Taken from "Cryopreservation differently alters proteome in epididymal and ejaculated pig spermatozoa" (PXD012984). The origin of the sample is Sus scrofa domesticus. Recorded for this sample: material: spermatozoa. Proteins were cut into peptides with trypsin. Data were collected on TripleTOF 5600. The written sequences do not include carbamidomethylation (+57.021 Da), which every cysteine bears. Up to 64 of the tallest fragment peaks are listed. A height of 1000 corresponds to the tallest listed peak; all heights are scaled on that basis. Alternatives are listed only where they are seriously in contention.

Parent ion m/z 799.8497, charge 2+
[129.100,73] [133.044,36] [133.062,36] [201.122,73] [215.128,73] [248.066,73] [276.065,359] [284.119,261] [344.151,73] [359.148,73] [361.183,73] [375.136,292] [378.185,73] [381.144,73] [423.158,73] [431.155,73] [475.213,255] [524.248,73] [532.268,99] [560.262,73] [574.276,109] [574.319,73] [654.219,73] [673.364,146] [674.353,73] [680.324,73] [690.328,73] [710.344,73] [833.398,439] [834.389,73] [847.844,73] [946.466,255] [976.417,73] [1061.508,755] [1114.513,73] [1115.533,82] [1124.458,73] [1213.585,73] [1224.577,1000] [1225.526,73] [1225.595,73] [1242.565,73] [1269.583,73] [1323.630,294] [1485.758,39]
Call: DCVYDLCVVNGER (0.99)
Mass error: -1.0 ppm
Intensity explained: 59%
From protein: Fc gamma binding protein (FCGBP, A0A8D1ZJ65)
Protein positions: 256-268
Organism: Sus scrofa
Peak annotations: 133.044 (C(cam) immonium); 248.066 (a2+); 276.065 (b2+); 344.151 (y3-NH3+); 361.183 (y3+); 375.136 (b3+); 673.364 (y6+); 833.398 (y7+); 946.466 (y8+); 1061.508 (y9+); 1124.458 (b9+); 1224.577 (y10+); 1323.630 (y11+)